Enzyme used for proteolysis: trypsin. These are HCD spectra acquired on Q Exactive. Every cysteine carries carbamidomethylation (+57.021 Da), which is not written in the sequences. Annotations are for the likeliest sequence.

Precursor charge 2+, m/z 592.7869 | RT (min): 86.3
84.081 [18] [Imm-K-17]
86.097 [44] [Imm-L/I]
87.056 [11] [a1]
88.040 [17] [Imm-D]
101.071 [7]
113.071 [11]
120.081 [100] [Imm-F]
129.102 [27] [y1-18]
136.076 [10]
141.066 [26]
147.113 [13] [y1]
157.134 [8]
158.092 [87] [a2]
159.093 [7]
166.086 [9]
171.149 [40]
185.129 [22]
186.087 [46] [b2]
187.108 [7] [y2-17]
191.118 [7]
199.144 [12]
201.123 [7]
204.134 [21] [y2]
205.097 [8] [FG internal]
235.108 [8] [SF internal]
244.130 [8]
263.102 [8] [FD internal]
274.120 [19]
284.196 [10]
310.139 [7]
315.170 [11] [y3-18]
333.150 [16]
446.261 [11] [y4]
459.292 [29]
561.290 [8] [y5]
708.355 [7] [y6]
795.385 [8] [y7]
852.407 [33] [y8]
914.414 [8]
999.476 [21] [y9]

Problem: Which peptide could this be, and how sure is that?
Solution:
- NAFGSFDLEGK, probability 90%